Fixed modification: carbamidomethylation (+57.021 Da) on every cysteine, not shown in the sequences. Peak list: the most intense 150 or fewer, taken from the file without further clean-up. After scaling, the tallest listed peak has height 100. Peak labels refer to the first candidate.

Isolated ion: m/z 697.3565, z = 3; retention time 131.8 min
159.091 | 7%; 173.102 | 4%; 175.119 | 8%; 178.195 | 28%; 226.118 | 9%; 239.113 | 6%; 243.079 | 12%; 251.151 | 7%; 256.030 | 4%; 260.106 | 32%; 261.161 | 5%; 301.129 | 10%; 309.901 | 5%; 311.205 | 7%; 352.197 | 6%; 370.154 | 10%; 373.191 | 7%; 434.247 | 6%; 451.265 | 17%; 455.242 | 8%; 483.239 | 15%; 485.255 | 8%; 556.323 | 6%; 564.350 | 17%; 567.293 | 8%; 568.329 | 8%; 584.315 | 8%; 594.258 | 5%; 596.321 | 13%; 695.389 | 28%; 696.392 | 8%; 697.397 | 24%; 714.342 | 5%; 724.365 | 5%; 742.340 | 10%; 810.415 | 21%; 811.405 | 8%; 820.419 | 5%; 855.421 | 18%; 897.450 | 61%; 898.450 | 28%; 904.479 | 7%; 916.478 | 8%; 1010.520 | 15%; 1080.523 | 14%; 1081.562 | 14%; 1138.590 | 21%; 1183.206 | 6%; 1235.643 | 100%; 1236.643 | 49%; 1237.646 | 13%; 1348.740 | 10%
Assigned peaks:
175.119 → y1 +R
451.265 → y3 +YI
564.350 → y4 +I
695.389 → y5 +M
810.415 → y6 +D
897.450 → y7 +S
1081.562 → y9 +AI
1138.590 → y10 +G
1235.643 → y11 +P
1348.740 → y12 +L
260.106 → b2 +MQ
373.191 → b3 +I
742.340 → b6 +MTH
855.421 → b7 +L
1080.523 → b10 +PGA
243.079 → b2-NH3
811.405 → b15-H2O++
714.342 → a6
226.118 → PGA internal
239.113 → TH internal
251.151 → HL internal
352.197 → THL internal
370.154 → MTH internal
483.239 → IMTH internal
696.392 → y5 isotope
898.450 → y7 isotope
1236.643 → y11 isotope
1237.646 → y11 2nd isotope
ID: MQIMTHLPGAISDMIYIR, probability 0.99
Theoretical neutral mass: 2089.0523 Da
Matched intensity: 72%
Cleavages seen: 13 of 17
From protein: D-beta-hydroxybutyrate dehydrogenase, mitochondrial (BDH1, Q02338)
Protein positions: 326-343
Taxon: Homo sapiens
Observed mass: 2089.048 Da
Residues the ladder does not order: M1-Q2, M4-H6, Y16-I17

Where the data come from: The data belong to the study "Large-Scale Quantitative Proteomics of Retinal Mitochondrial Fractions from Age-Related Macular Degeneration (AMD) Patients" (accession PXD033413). Sample origin: Homo sapiens. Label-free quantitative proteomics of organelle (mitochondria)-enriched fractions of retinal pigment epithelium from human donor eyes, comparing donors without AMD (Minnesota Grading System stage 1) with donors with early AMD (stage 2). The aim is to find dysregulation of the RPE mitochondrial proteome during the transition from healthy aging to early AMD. The sample was digested using trypsin. Measurements were performed with Orbitrap Fusion Lumos as the instrument.